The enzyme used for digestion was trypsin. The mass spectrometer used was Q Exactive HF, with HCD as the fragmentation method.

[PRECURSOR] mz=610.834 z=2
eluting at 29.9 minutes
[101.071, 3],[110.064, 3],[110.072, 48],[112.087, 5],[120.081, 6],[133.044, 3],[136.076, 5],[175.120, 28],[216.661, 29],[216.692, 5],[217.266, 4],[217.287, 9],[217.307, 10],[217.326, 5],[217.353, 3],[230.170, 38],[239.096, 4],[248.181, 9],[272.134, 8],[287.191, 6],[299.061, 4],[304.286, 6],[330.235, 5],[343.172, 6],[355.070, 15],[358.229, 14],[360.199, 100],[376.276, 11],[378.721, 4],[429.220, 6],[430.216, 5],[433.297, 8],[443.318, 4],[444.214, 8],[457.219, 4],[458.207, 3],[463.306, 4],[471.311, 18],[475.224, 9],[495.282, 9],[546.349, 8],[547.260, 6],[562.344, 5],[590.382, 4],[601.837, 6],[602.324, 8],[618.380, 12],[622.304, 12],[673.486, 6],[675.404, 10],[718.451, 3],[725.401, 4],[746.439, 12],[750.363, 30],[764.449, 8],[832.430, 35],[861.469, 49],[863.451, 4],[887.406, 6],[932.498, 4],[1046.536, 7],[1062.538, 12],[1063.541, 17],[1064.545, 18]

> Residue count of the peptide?
It contains 10 residues.

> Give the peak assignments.
175.12,y1
360.20,y3
475.22,y4
750.36,y7
863.45,y8
287.19,b1
358.23,b2
471.31,b3
618.38,b4
675.40,b5
746.44,b6
861.47,b7
932.50,b8
1046.54,b9
272.13,y2-NH3
343.17,y3-NH3
458.21,y4-NH3
330.24,a2
443.32,a3
590.38,a4
601.84,p-H2O^2+
602.32,p-NH3^2+
112.09,imm. R-NH3
120.08,imm. F
230.17,tag ion

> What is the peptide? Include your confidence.
[TMT6plex]-GALFGAN[Deamidated]ANR (confidence 99%)

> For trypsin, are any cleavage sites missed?
No missed sites.

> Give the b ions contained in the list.
b1, b2, b3, b4, b5, b6, b7, b8 and b9.

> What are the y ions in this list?
y1, y3, y4, y7 and y8.

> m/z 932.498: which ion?
m/z 932.498 is b8: the first 8 residues (GALFGANA), charge 1+.